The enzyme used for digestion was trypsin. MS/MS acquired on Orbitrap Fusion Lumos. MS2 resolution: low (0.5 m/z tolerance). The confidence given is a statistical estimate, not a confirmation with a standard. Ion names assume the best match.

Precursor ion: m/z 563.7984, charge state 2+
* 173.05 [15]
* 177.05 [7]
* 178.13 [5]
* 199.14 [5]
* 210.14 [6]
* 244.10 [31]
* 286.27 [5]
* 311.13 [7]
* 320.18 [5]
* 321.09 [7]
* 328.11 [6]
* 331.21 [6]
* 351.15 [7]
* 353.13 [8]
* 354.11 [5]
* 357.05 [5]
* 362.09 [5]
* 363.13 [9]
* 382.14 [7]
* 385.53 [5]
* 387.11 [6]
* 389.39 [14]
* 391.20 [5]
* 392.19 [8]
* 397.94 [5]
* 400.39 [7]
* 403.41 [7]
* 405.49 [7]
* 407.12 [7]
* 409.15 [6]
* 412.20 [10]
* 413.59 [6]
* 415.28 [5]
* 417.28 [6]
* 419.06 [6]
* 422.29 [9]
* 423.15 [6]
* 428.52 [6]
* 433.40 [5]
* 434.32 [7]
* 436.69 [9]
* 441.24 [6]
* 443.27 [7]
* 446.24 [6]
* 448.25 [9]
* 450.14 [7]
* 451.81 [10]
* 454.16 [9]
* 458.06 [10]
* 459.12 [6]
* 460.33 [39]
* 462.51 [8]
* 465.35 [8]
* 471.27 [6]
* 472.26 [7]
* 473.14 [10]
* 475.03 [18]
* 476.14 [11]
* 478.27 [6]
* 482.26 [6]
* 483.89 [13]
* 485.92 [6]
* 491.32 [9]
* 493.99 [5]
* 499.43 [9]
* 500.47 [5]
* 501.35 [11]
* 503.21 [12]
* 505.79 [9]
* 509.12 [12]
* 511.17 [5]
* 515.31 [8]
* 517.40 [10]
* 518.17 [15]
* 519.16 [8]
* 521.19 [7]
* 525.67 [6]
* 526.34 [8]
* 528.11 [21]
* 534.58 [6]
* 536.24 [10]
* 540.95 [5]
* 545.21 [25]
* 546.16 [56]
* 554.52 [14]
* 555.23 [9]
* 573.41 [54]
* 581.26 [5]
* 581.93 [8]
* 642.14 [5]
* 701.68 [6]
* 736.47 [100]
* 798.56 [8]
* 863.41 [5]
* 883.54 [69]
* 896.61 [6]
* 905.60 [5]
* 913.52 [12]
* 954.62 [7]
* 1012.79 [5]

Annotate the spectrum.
{"y3": 389.39, "y4": 460.33, "y5": 573.41, "y6": 736.47, "y7": 883.54, "y8": 954.62, "b2": 173.05, "b3": 244.10, "b4": 391.20, "y4-17": 443.27, "b5-18": 536.24, "a4": 363.13}

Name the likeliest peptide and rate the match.
DGAFYLATLR - 0.99

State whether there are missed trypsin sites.
No missed sites.

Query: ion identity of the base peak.
The peak at m/z 736.47 is y6: the last 6 residues (YLATLR), charge 1+.